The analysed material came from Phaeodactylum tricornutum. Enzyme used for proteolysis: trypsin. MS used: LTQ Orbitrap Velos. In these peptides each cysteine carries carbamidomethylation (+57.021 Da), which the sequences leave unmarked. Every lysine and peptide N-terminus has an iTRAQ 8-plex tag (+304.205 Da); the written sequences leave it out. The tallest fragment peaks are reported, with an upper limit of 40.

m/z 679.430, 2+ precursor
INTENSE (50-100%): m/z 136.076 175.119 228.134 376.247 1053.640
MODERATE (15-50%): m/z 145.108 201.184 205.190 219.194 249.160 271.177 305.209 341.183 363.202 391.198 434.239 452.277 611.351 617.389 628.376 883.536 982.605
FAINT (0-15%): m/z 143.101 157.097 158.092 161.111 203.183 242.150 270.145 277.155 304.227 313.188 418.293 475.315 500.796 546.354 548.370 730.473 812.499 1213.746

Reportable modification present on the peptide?
No.

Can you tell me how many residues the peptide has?
11 residues in total.

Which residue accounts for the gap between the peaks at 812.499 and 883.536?
They sit 71.037 apart, and that matches alanine (A) (residue mass 71.037).

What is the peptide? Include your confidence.
1. AVAALPTAALR [very high]

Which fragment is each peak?
158.092 y1-17; 175.119 y1; 242.150 internal VAA; 270.145 internal PTA; 271.177 y2-17; 341.183 internal PTAA; 376.247 b1; 475.315 b2; 546.354 b3; 611.351 y6-17; 617.389 b4; 628.376 y6; 730.473 b5; 812.499 y8; 883.536 y9; 982.605 y10

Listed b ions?
b1, b2, b3, b4 and b5.